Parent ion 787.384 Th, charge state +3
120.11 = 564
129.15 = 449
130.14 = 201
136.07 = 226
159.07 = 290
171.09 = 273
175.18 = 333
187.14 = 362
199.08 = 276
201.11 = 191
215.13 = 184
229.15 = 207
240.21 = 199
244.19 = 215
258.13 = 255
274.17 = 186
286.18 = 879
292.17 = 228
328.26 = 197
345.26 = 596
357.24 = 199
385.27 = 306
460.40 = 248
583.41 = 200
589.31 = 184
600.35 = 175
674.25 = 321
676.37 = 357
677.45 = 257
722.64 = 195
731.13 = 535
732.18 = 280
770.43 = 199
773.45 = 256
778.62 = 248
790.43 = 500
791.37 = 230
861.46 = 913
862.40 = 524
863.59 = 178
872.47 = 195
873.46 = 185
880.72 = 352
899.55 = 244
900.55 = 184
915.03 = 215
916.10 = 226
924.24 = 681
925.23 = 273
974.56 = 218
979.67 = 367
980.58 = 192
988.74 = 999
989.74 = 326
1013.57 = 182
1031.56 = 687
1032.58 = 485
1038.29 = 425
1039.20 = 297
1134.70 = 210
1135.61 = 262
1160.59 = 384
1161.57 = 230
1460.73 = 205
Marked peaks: 175.18 (y1), 345.26 (y3), 460.40 (y4), 589.31 (y5), 676.37 (y6), 790.43 (y7), 861.46 (y8), 974.56 (y9), 1031.56 (y10), 1160.59 (y11), 1460.73 (y14), 731.13 (y14 2+), 880.72 (y16 2+), 924.24 (y17 2+), 988.74 (y18 2+), 1038.29 (y19 2+), 187.14 (b2), 286.18 (b3), 385.27 (b4), 215.13 (y2-NH3), 328.26 (y3-NH3), 773.45 (y7-NH3), 1013.57 (y10-H2O), 778.62 (y15-H2O 2+), 915.03 (y17-H2O 2+), 583.41 (b6-H2O), 357.24 (a4), 872.47 (a8), 159.07 (imm. W), 791.37 (y7 iso1), 862.40 (y8 iso1), 1032.58 (y10 iso1), 1161.57 (y11 iso1)
Suggested sequence: ADVVESWIGDKEGIANSEDIGR, 0.99
Intensity explained: 62% | Backbone bonds with an ion: 16 of 21 | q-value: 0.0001 | Precursor neutral mass: 2359.130 Da | Order taken from the database: A1-D2, W7-I8, G9-K11, I20-G21

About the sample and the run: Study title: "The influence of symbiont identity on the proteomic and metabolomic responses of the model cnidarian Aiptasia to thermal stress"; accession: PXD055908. Sample origin: Exaiptasia diaphana. The sample: material: host tissue fraction (symbionts removed). Proteolytic enzyme: trypsin. Mass spectrometer Orbitrap Fusion Lumos, fragmentation HCD. Expect fragment mass errors of up to 0.5 m/z.